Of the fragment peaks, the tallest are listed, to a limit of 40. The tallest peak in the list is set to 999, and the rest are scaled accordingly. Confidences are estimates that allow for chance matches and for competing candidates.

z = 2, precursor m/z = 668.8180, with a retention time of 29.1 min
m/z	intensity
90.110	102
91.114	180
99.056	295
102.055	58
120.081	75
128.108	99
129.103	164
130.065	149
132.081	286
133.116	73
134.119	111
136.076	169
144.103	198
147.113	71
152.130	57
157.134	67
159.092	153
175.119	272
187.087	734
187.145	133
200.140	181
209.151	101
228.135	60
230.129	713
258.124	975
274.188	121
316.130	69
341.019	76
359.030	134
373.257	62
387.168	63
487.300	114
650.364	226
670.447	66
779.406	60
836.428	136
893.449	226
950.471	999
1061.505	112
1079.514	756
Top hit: AWEGGGEYNVVR
Confidence: high
Modified residues: none
Calculated monoisotopic mass: 1335.6208 Da
Error: +0.5 ppm
Matched intensity: 61%
Observed mass: 1335.621 Da
Order taken from the database: A1-W2
Interpreted peaks:
ion	m/z
E immonium	102.06
Y immonium	136.08
W immonium	159.09
y1	175.12
a2	230.13
b2	258.12
y2	274.19
int(WE)	316.13
y3	373.26
b3	387.17
y4	487.30
y5	650.36
y6	779.41
y7	836.43
y8	893.45
y9	950.47
y10-H2O	1061.51
y10	1079.51

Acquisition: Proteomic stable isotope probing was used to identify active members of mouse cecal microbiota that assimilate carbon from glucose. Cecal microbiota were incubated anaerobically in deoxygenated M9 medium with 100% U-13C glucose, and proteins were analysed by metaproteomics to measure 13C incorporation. Sample details: organism: mouse cecal microbiota; treatment: 100% U-13C glucose labelling; medium: deoxygenated M9 medium with 0.3 g/L sodium thioglycolate; setting: anaerobic incubation. The peptides result from digestion with trypsin. Spectra were recorded on Orbitrap Fusion Lumos using HCD fragmentation.